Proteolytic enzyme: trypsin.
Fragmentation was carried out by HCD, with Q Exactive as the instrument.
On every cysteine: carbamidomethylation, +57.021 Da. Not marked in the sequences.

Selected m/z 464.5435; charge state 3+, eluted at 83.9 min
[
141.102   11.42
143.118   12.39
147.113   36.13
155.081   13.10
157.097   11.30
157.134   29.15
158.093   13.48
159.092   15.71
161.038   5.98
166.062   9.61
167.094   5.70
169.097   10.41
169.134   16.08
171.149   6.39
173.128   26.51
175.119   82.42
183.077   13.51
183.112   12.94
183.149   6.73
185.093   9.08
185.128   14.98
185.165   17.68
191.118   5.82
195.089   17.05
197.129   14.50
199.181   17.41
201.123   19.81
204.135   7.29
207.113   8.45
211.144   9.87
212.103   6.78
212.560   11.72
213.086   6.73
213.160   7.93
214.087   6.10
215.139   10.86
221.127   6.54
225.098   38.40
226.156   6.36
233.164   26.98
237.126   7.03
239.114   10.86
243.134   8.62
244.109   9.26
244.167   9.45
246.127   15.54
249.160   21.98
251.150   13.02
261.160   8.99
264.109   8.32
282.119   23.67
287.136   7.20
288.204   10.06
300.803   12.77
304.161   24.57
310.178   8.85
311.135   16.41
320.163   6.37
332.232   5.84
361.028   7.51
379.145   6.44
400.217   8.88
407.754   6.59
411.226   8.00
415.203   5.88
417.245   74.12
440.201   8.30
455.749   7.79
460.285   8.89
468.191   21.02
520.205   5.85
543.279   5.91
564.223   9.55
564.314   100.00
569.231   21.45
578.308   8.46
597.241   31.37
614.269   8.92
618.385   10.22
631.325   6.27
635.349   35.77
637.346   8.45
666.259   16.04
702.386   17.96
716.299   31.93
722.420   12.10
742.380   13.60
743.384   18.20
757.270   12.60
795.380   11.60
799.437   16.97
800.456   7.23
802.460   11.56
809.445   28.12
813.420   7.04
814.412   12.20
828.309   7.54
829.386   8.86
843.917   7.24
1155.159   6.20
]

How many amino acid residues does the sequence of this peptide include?
The peptide has 11 residues.

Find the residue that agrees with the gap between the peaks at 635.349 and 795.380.
The spacing comes out at 160.031. That corresponds to cysteine (C) with carbamidomethylation, residue mass 160.031.

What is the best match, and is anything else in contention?
SHGWECAFLER [0.99]

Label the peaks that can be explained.
175.119 = y1 +R; 304.161 = y2 +E; 417.245 = y3 +L; 564.314 = y4 +F; 635.349 = y5 +A; 795.380 = y6 +C; 225.098 = b2 +SH; 282.119 = b3 +G; 597.241 = b5 +WE; 757.270 = b6 +C; 828.309 = b7 +A; 158.093 = y1-NH3; 287.136 = y2-NH3; 400.217 = y3-NH3; 264.109 = b3-H2O; 379.145 = internal CAF; 159.092 = imm(W)

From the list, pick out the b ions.
b2, b3, b5, b6 and b7.

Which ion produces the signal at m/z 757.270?
m/z 757.270 = b6; the first 6 residues (SHGWEC), charge 1+.

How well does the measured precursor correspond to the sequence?
Theoretical m/z 464.5435; mass error -0.1 ppm.

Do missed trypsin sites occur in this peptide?
No missed sites.